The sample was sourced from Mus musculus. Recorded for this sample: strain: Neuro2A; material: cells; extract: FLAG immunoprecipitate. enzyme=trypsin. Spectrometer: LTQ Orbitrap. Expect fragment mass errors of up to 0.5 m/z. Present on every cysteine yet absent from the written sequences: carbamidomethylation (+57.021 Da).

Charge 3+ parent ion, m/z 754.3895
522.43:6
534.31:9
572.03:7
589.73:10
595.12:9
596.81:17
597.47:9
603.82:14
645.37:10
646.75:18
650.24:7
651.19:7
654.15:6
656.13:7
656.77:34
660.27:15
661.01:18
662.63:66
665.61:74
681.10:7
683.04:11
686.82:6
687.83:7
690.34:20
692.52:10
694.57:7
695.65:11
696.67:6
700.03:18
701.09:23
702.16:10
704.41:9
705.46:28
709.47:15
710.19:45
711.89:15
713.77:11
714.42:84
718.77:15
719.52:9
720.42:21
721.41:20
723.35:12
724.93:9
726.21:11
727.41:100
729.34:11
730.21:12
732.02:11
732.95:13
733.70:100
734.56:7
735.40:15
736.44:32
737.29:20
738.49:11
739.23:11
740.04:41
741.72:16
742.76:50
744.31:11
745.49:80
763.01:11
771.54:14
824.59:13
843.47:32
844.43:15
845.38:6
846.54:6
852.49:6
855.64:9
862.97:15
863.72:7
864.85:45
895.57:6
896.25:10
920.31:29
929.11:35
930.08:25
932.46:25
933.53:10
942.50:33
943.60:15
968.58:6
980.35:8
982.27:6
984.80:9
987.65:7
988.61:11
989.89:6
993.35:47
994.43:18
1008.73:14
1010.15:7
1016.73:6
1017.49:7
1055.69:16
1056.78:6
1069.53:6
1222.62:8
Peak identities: 843.47 [y7] | 942.50 [y8] | 1055.69 [y9] | 596.81 [y10++] | 665.61 [y11++] | 771.54 [y13++] | 929.11 [y16++] | 662.63 [y17+++] | 534.31 [b4] | 720.42 [b6] | 932.46 [b8] | 1069.53 [b9] | 603.82 [b10++] | 660.27 [b11++] | 710.19 [b12++] | 864.85 [y15++ or b15++] | 993.35 [y17++ or b17++] | 844.43 [y7 iso1] | 933.53 [b8 iso1] | 943.60 [y8 iso1] | 1056.78 [y9 iso1]
Top candidate: YLKEGEPDHHIVPNVEKEK
How sure: 0.99
Theoretical neutral mass: 2260.1488 Da | Explained intensity: 30% | From protein: PDZ domain-containing protein 8 (Pdzd8, B9EJ80) | Residues: 788-806 | Species: Mus musculus | Measured neutral mass: 2260.147 Da | Order taken from the database: Y1-L2, G5-E6, P7-D8, P13-K19